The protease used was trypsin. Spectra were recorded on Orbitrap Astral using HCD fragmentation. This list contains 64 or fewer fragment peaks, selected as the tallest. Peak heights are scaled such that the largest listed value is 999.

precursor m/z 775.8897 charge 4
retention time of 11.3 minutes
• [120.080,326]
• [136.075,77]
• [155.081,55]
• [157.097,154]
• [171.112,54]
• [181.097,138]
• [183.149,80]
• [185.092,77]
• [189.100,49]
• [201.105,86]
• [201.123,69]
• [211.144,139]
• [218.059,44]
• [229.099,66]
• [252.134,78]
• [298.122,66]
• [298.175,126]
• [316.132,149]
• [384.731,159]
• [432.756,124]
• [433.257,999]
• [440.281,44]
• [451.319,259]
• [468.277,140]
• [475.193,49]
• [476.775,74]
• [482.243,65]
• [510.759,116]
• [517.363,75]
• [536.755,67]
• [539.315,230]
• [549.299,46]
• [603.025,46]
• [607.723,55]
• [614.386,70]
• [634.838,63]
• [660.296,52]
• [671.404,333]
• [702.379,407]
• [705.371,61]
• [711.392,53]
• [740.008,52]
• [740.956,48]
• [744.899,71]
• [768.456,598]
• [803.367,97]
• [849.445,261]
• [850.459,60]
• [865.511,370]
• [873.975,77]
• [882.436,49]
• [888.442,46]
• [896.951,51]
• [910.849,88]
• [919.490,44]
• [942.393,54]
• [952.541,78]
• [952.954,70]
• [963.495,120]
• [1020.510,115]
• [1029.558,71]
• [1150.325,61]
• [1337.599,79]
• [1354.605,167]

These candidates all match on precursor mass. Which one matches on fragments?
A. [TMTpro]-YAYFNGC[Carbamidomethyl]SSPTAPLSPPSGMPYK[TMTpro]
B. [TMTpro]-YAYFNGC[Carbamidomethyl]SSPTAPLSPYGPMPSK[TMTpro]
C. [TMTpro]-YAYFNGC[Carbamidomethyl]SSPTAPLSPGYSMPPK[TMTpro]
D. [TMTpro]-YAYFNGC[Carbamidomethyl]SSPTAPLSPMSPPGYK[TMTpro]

D, sequence [TMTpro]-YAYFNGC[Carbamidomethyl]SSPTAPLSPMSPPGYK[TMTpro]. Ion types: b and y; matched: 10 for A, 9 for B, 9 for C and 17 for D.

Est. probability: 99%
Peak annotations: 120.080 (Imm-F); 136.075 (Imm-Y); 155.081 (internal PG); 157.097 (internal SP-CO); 183.149 (internal PL-CO); 185.092 (internal SP); 201.105 (internal PM-CO); 201.123 (internal LS); 211.144 (internal PL); 218.059 (internal GC[Carbamidomethyl]); 229.099 (internal PM); 252.134 (internal PPG); 298.122 (internal SPM-H2O); 298.175 (internal PLS); 316.132 (internal SPM); 384.731 (y4++); 433.257 (y5++); 440.281 (a1); 451.319 (y1); 468.277 (b1); 476.775 (y6++); 539.315 (b2); 614.386 (y2); 671.404 (y3); 702.379 (b3); 768.456 (y4); 849.445 (b4); 865.511 (y5); 873.975 (y14++); 952.541 (y6); 963.495 (b5); 1020.510 (b6); 1354.605 (b9)